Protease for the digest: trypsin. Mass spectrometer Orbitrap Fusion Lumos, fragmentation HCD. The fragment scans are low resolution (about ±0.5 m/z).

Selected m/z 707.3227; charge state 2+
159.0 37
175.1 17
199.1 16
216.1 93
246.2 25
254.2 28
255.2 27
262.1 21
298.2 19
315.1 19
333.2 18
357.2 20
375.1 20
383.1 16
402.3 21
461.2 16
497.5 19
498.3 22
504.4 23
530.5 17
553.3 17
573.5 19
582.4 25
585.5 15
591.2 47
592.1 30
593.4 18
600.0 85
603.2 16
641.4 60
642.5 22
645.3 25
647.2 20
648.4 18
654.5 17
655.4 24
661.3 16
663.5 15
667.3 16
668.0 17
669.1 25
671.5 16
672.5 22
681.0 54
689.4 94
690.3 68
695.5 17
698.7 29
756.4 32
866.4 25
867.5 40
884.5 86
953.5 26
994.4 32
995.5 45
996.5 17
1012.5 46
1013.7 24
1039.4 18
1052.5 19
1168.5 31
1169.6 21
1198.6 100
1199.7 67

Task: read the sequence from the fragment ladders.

With a charge of 2+, the precursor at m/z 707.3227 amounts to 1412.631 Da as a neutral molecule.

y series, read from the C-terminus, starting from water plus a proton (19.018):
y2 246.2: +227.2 = a gap (could be A + R, or K/Q + V, or L/I + N, in either order)
y4 504.4: +258.2 = a mass that would fit E + E
y5 641.4: +137.0 = H
y6 756.4: +115.0 = D
y7 884.5: +128.1 = K/Q
y8 1012.5: +128.0 = K/Q
y9 1198.6: +186.1 = W
Subtracting the last y ion from MH+: 215.0 = a gap (could be K/Q + S, or N + T, in either order)

b ladder (N-terminus first), start = proton (1.007):
b2 216.1: +215.1 = a gap (could be K/Q + S, or N + T, in either order)
b3 402.3: +186.2 = W
b? 1039.4: +637.1 = a gap, not read here
b? 1168.5: +129.1 = E
Taking water and the last b ion from MH+ leaves 227.1 = a gap (could be A + R, or K/Q + V, or L/I + N, in either order)

b 1039.4 plus y 504.4 differs from the neutral mass plus two protons by 129.2 = E

Together the steps give [215.1]W(K/Q)(K/Q)DHEE[227.2], with each open stretch written as its mass.

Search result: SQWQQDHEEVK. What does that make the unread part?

215.1 = SQ (calculated 215.091)
227.2 = VK (calculated 227.163)
The whole peptide comes to 1412.632 Da, against 1412.631 measured.

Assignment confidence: near certain, 99%
Assigned peaks: 246.2 (y2), 504.4 (y4), 641.4 (y5), 756.4 (y6), 884.5 (y7), 1012.5 (y8), 1198.6 (y9), 600.0 (y9(2+)), 216.1 (b2), 402.3 (b3), 1039.4 (b8), 1168.5 (b9), 866.4 (y7-18), 867.5 (y7-17), 995.5 (y8-17), 199.1 (b2-17), 698.7 (precursor-18(2+)), 159.0 (W immonium), 642.5 (y5+i), 996.5 (y8-17+i), 1013.7 (y8+i), 1169.6 (b9+i), 1199.7 (y9+i)